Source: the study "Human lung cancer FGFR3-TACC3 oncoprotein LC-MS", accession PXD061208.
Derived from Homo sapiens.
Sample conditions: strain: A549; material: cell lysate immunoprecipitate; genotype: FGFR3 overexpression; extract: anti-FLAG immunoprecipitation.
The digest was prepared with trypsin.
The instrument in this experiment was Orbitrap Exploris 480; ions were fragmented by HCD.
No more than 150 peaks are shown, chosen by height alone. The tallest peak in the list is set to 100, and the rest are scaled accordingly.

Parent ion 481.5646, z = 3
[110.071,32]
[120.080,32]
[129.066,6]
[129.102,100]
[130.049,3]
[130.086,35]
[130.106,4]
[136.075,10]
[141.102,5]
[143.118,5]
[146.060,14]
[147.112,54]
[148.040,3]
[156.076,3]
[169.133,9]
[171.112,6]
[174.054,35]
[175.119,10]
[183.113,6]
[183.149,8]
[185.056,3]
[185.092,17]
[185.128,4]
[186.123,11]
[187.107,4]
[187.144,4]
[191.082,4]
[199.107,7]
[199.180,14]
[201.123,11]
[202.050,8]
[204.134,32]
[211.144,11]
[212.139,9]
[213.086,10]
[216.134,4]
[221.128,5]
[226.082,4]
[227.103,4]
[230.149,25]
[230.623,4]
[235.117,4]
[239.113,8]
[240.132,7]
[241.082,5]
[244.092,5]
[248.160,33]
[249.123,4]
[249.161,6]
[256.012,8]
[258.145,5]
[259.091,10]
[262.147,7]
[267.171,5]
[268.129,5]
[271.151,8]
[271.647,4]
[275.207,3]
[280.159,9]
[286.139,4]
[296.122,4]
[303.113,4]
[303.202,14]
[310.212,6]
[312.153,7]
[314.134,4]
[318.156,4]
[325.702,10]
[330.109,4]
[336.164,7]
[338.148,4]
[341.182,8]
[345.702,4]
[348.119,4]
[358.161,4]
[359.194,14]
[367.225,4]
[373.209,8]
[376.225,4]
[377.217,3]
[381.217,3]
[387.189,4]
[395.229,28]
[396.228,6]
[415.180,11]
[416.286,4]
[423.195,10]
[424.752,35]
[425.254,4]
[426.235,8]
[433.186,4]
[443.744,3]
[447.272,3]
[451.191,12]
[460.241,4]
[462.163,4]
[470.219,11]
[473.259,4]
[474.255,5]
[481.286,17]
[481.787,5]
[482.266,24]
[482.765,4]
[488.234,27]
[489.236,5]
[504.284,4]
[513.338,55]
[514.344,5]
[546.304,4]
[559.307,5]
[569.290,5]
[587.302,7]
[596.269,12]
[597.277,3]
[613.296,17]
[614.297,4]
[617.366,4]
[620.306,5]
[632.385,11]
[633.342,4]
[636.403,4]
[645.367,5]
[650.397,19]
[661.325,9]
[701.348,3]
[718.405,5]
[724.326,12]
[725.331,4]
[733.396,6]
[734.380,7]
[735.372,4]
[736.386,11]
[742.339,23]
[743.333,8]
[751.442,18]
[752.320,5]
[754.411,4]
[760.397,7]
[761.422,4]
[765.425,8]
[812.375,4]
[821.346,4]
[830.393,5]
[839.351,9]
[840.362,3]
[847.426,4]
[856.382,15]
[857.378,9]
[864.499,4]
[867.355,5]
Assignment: TKEEVNEW[Dioxidation]FTK
ID confidence: strong
Other contenders: none
PTMs: dioxidation on W8
Elemental formula: C64H95N15O23
Intensity explained: 38%
Bond coverage: 9 of 10
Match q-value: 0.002
Ions assigned: 120.080 is F immonium, 129.102 is y1-H2O, 130.086 is y1-NH3, 130.106 is y1-H2O isotope, 147.112 is y1, 212.139 is b2-H2O, 230.149 is b2, 248.160 is y2, 249.161 is y2 isotope, 341.182 is b3-H2O, 358.161 is int(EEV), 359.194 is b3, 377.217 is y3-H2O, 387.189 is int(KEE), 395.229 is y3, 396.228 is y3 isotope, 460.241 is a4, 462.163 is int(NEW[Dioxidation]), 470.219 is b4-H2O, 488.234 is b4, 489.236 is b4 isotope, 559.307 is a5, 569.290 is b5-H2O, 587.302 is b5, 596.269 is y4-NH3, 597.277 is y4-NH3 isotope, 613.296 is y4, 614.297 is y4 isotope, 701.348 is b6, 724.326 is y5-H2O, 725.331 is y5-H2O isotope, 742.339 is y5, 812.375 is b7-H2O, 830.393 is b7, 839.351 is y6-NH3, 856.382 is y6, 857.378 is y6 isotope